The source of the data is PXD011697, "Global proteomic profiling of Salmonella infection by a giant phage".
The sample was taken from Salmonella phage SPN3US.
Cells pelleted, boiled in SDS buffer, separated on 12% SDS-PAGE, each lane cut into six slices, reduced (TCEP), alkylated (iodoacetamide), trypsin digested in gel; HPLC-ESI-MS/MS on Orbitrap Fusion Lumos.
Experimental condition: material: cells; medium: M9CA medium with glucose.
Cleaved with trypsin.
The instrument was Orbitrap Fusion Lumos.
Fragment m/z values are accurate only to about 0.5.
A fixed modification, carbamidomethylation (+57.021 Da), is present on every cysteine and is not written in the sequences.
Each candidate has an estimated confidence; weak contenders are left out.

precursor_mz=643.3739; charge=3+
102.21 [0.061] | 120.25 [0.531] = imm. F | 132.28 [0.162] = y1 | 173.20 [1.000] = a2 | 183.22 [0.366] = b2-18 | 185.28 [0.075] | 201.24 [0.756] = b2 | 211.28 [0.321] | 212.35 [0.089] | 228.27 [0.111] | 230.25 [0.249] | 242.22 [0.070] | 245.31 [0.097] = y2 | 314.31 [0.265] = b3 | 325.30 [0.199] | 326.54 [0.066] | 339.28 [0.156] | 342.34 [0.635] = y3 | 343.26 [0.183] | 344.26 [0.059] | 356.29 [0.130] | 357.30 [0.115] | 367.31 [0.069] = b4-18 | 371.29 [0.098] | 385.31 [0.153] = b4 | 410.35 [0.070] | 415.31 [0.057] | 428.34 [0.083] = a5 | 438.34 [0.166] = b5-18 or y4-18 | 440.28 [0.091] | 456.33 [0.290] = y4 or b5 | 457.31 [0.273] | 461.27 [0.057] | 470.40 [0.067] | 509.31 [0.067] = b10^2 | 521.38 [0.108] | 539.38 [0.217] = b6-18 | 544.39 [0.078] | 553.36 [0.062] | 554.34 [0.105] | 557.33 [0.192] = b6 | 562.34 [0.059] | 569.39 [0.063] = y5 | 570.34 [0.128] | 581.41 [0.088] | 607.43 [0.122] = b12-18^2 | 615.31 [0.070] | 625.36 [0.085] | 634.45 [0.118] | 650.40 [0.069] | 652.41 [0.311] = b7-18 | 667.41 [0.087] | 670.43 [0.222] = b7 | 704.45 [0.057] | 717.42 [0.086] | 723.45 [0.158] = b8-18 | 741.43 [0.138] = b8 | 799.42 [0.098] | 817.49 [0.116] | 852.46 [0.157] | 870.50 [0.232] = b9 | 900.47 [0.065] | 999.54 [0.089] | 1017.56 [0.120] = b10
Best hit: TVLAATLAEFLTQLNPLL
Est. probability: 0.99
Calculated mass: 1927.1030 Da | Error: -1.6 ppm | Explained intensity: 60% | Cleavages seen: 12 of 17 | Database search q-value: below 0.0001 | Residues the ladder does not order: T1-V2, A5-T6, L11-Q13, L14-N15